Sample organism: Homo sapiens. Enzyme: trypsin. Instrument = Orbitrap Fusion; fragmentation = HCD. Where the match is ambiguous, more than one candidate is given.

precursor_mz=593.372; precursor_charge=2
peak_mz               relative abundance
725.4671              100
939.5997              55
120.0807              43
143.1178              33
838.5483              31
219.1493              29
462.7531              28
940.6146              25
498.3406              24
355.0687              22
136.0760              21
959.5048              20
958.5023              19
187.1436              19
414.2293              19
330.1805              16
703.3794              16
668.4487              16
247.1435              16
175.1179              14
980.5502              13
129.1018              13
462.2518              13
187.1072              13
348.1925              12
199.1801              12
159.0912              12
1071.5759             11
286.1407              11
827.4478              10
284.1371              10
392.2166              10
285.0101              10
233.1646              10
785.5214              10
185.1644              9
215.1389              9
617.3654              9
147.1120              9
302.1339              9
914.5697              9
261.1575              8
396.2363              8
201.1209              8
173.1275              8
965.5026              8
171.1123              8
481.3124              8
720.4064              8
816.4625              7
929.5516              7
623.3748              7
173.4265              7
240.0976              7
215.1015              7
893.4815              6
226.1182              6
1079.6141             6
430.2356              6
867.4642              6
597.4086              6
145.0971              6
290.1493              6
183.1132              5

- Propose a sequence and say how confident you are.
  FVTLGAVPIIR - 99%

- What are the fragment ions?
  120.0807 → imm(F)
175.1179 → y1
219.1493 → a2
247.1435 → b2
330.1805 → b3-H2O
348.1925 → b3
481.3124 → y4-NH3
498.3406 → y4
597.4086 → y5
668.4487 → y6
725.4671 → y7
838.5483 → y8
939.5997 → y9

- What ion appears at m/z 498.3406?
  m/z 498.3406 is labelled y4, which refers to the last 4 residues (PIIR), charge 1+.